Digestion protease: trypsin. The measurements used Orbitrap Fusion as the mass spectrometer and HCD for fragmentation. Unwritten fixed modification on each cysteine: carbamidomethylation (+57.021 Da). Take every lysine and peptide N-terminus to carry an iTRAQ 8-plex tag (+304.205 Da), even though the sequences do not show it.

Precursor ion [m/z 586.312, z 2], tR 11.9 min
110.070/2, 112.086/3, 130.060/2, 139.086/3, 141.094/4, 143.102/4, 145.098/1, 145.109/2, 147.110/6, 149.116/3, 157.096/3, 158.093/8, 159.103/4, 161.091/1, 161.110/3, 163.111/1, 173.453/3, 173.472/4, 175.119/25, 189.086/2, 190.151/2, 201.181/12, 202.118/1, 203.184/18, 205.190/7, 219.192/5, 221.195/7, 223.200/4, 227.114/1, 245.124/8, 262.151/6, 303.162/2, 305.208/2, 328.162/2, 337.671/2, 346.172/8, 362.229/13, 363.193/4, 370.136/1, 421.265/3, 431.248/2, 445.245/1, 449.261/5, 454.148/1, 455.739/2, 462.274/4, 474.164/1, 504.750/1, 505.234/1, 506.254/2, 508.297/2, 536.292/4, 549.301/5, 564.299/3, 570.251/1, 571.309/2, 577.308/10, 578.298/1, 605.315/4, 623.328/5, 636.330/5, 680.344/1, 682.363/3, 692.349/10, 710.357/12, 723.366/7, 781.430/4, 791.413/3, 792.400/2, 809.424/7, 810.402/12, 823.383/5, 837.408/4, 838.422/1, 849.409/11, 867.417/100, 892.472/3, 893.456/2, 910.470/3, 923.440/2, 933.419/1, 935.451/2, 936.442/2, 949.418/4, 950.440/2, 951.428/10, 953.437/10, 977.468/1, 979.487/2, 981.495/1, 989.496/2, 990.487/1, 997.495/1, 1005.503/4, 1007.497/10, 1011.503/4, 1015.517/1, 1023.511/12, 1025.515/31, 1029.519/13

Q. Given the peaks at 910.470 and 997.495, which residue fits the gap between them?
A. Peak-to-peak difference 87.025; matches serine (S), residue mass 87.032.

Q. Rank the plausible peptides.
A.
  GSSSSVTSR, 99%

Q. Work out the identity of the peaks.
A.
* 175.119 = y1
* 362.229 = b1
* 710.357 = b5
* 810.402 = y8
* 577.308 = parent-H2O^2+
* 692.349 = b5-H2O
* 346.172 = y3-NH3
* 158.093 = y1-NH3
* 245.124 = y2-NH3
* 809.424 = b6
* 723.366 = y7
* 262.151 = y2
* 636.330 = y6
* 449.261 = b2
* 549.301 = y5
* 623.328 = b4
* 363.193 = y3
* 536.292 = b3
* 462.274 = y4
* 605.315 = b4-H2O
* 781.430 = a6
* 791.413 = b6-H2O
* 421.265 = a2
* 112.086 = imm. R-NH3
* 910.470 = b7
* 892.472 = b7-H2O
* 682.363 = a5
* 508.297 = a3
* 792.400 = y8-H2O
* 431.248 = b2-H2O
* 979.487 = b8-H2O
* 445.245 = y4-NH3
* 997.495 = b8

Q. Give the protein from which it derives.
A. Desmin (DES, P02540), residues 44 to 52 (not unique: other genes encoding it, 3).

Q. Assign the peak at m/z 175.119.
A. Ion: y1. m/z: 175.119. Corresponds to the last residue (R), charge 1+.

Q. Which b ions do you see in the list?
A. b1, b2, b3, b4, b5, b6, b7 and b8.

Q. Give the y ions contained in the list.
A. y1, y2, y3, y4, y5, y6, y7 and y8.